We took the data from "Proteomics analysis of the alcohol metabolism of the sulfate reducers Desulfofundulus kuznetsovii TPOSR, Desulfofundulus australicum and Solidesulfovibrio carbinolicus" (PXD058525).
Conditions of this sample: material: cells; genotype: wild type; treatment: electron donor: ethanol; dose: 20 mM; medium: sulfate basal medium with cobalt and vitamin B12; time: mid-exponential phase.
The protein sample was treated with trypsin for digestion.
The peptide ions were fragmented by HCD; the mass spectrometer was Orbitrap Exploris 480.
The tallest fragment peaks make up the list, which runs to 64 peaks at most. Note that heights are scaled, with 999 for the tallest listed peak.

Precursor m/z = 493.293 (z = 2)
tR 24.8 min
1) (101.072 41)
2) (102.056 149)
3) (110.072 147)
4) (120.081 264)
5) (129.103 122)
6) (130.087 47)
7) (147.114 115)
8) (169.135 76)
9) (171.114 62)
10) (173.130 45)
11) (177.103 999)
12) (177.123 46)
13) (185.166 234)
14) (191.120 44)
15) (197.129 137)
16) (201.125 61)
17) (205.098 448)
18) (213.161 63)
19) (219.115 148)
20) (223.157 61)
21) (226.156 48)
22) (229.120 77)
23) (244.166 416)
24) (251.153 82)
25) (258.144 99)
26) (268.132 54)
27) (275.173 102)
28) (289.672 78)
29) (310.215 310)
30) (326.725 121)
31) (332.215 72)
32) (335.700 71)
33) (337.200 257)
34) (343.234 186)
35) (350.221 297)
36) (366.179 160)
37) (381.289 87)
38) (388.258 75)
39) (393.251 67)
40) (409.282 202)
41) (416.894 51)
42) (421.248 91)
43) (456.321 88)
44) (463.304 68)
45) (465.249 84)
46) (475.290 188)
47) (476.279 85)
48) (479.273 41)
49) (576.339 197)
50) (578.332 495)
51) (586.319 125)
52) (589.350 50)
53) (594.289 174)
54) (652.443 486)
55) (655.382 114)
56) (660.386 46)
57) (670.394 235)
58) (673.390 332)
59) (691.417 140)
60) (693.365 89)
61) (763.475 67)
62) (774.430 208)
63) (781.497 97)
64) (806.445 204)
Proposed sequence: GFEPVIVPK (confidence 0.99)
Mods: none; Monoisotopic mass: 984.5644 Da; Share of listed intensity explained: 41%; Bonds covered: 6 of 8; Protein match: Cytokinin riboside 5'-monophosphate phosphoribohydrolase (C3Y92_11405, A0A4P6HKT3); Position in protein: 178-186; Measured neutral mass: 984.571 Da; Order not shown by the fragments: G1-F2, P4-V5
Interpreted peaks:
m/z 177.103: a2
m/z 652.443: y6
m/z 205.098: b2
m/z 244.166: y2
m/z 310.215: PVI internal
m/z 120.081: immonium F
m/z 409.282: PVIV internal
m/z 343.234: y3
m/z 102.056: immonium E
m/z 129.103: y1-H2O
m/z 326.725: y6^2+
m/z 147.114: y1
m/z 456.321: y4
m/z 763.475: y7-H2O
m/z 226.156: y2-H2O
m/z 130.087: y1-NH3